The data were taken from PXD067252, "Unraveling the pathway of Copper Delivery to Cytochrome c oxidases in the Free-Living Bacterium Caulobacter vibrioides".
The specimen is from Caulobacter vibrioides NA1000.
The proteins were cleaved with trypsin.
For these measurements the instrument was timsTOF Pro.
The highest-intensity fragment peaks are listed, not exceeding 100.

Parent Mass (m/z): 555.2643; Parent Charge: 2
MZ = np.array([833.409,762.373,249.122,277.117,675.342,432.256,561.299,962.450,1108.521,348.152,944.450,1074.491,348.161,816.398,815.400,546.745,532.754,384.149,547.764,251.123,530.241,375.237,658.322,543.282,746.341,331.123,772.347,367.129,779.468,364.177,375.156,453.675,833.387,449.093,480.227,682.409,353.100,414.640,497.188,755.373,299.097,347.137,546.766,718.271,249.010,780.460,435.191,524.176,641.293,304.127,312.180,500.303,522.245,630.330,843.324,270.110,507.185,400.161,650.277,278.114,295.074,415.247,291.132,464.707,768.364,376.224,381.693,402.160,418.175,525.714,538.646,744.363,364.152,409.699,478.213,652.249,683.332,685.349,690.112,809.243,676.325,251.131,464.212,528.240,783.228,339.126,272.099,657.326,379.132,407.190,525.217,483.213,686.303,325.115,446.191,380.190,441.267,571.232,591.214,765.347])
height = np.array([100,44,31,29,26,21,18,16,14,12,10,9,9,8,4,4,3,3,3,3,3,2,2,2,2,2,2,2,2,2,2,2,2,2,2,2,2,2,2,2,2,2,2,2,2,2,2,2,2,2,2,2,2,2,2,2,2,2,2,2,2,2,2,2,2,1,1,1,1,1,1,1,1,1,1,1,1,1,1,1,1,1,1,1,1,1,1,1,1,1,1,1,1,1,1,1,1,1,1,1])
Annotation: [(375.237, "y3+ +TVR"), (432.256, "y4+ +G"), (561.299, "y5+ +E"), (675.342, "y6+ +N"), (762.373, "y7+ +S"), (381.693, "y7++"), (833.409, "y8+ +A"), (962.450, "y9+ +E"), (277.117, "b2+ +FE"), (348.152, "b3+ +A"), (435.191, "b4+ +S"), (543.282, "y5-H2O+"), (657.326, "y6-H2O+"), (658.322, "y6-NH3+"), (744.363, "y7-H2O+"), (815.400, "y8-H2O+"), (816.398, "y8-NH3+"), (944.450, "y9-H2O+"), (718.271, "b7-NH3+"), (249.122, "a2+"), (407.190, "a4+"), (546.745, "p-NH3++"), (331.123, "internal SNE"), (402.160, "internal EASN")]
Best hit: FEASNEGTVR
Certainty: almost certain, 99%
Mods: none
Elemental formula: C46H72N14O18
Monoisotopic mass: 1108.5149 Da
Error: -0.8 ppm
Cleavages seen: 7 of 9
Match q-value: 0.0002
Residues the ladder does not order: T8-R10